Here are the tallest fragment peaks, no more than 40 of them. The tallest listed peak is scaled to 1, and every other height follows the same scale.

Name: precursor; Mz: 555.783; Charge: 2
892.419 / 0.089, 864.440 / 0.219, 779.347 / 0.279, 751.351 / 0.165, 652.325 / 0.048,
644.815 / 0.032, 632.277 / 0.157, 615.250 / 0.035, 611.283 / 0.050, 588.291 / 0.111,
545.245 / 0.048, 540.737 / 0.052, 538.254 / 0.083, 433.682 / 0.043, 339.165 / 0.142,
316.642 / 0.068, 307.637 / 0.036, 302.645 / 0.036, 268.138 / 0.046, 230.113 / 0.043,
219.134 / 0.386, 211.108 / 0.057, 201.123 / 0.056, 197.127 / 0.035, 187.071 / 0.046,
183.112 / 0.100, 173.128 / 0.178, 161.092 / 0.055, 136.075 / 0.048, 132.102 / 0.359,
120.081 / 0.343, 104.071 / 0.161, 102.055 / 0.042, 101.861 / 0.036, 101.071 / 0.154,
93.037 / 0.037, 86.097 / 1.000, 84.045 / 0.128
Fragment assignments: 132.102 -> y1, 219.134 -> y2, 268.138 -> b2, 545.245 -> b4, 632.277 -> b5, 316.642 -> b5 2+, 779.347 -> b6, 201.123 -> y2-H2O, 615.250 -> b5-NH3, 307.637 -> b5-H2O 2+, 84.045 -> a1, 751.351 -> a6, 86.097 -> Imm-L/I, 101.071 -> Imm-Q, 120.081 -> Imm-F, 136.075 -> Imm-Y
Best candidate: [Gln->pyro-Glu]-QRYNSFISL (confidence 99%)
Mods: cyclisation to pyroglutamate on the N-terminus
Chemical formula: C51H75N13O15
Bond coverage: 6 of 8
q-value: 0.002
Protein's organism: Homo sapiens

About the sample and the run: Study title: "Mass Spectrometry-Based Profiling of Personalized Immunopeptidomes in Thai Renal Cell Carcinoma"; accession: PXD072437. This sample is of Homo sapiens origin. Tissue pulverised and lysed; HLA class I complexes immunopurified with W6/32 antibody on Protein G; peptides eluted in 10% acetic acid; offline RP-HPLC into 11 pooled fractions; nano LC-MS/MS on Q Exactive, label-free. Conditions of this sample: material: kidney tumour tissue; clinical group: renal cell carcinoma; extract: HLA class I immunopeptides (W6/32 immunoprecipitation); fraction: 6. Digestion enzyme: none used. The instrument in this experiment was Q Exactive HF.